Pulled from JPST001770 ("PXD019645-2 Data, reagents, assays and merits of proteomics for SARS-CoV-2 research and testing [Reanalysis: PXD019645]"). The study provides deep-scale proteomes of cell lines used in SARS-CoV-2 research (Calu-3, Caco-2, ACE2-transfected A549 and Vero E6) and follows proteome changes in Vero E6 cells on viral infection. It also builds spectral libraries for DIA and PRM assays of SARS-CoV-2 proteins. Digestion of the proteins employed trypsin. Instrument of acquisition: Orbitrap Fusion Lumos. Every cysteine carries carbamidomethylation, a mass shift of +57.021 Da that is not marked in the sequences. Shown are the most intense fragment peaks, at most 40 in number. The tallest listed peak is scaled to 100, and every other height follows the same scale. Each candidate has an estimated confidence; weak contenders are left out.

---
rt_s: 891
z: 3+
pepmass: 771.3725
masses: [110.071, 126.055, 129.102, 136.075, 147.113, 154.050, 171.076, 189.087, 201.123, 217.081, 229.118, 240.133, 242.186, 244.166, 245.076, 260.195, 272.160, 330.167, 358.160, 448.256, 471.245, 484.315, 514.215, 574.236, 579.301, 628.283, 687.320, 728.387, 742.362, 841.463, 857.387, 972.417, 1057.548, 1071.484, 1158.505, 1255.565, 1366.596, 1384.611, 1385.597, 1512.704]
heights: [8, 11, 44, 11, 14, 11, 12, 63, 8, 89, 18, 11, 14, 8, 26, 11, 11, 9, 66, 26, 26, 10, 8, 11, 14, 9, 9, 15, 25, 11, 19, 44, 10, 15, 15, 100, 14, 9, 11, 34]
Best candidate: SEIDELIKEPSVDDYMGMIK
Chance of being right: 99%
Modified residues: none; Elemental formula: C100H162N22O36S2; Calculated monoisotopic mass: 2311.0964 Da; Error: -0.3 ppm; Share of listed intensity explained: 88%; Bonds covered: 16 of 19; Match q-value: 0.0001
Annotation:
1255.565: y11
217.081: b2
358.160: int(EID)
189.087: a2
129.102: y1-18
972.417: y8
1512.704: y13
471.245: int(IDEL)
245.076: int(DE)
448.256: y4
742.362: y6
857.387: y7
229.118: int(ID)
1071.484: y9
1158.505: y10
579.301: y5
147.113: y1
242.186: y2-18
1366.596: y12-18
260.195: y2
136.075: Y immonium
574.236: b5
484.315: int(ELIK)
1057.548: b9
628.283: y11(2+)
330.167: b3
1384.611: y12
687.320: b6
201.123: int(ID-28)
514.215: int(PSVDD)